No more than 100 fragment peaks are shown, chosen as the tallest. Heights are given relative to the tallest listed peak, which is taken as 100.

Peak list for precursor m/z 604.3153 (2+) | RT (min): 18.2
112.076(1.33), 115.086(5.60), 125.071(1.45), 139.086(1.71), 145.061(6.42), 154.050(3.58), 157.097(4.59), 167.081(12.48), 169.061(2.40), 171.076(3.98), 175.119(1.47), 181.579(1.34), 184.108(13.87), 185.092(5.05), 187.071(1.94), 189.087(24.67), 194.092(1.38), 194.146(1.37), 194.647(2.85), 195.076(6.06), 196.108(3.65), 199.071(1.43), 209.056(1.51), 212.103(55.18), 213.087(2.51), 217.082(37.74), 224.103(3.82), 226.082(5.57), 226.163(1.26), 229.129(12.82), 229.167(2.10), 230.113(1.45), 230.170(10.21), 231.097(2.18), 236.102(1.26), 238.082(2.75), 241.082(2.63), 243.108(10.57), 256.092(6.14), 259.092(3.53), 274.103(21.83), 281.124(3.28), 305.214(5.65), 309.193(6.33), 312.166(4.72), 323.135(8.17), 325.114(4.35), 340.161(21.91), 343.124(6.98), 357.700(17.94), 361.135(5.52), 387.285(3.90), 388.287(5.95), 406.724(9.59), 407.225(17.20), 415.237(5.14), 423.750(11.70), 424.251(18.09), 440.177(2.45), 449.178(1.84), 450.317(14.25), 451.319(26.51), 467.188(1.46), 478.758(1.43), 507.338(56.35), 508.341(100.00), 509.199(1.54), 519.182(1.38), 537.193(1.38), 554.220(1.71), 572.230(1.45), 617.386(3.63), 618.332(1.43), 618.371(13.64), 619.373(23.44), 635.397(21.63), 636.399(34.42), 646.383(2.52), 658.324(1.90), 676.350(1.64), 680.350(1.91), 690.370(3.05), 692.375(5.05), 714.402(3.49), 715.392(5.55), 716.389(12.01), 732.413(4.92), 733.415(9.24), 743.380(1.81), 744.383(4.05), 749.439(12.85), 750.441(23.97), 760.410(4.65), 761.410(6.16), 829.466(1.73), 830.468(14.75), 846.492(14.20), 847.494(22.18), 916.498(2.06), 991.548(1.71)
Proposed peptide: SEGSPNQGK(+304.21)
How sure: confident
Modifications: a TMTpro tag on K9
Chemical formula: C43[13C]7H83N13[15N]2O19
Monoisotopic mass: 1206.6165 Da
Explained intensity: 57%
Species: Mus musculus
Measured neutral mass: 1206.616 Da
Annotated peaks:
- y2, 508.341
- internal PN, 212.103
- b2, 217.082
- y3, 636.399
- y1, 451.319
- a2, 189.087
- y4, 750.441
- y3-NH3, 619.373
- y5, 847.494
- internal PNQ, 340.161
- b3, 274.103
- y5²⁺, 424.251
- y5-NH3, 830.468
- internal PN-CO, 184.108
- internal SP-H2O, 167.081
- internal NQ, 243.108
- y4-NH3, 733.415
- b4-H2O, 343.124
- internal GS, 145.061
- b3-H2O, 256.092
- tag ion, 305.214
- b4, 361.135
- internal SP, 185.092
- internal SP-CO, 157.097
- b5-H2O, 440.177
- internal EG-H2O, 169.061
- internal EG, 187.071
- y7, 991.548
- b6-H2O, 554.220
- b6, 572.230
- b2-H2O, 199.071

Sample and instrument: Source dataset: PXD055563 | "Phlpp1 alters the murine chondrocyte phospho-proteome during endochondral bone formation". The sample material stems from Mus musculus. Conditions of this sample: material: chondrocytes; extract: total protein (unenriched); fraction: 09. The peptides come from proteins digested with trypsin. Run on Orbitrap Fusion Lumos.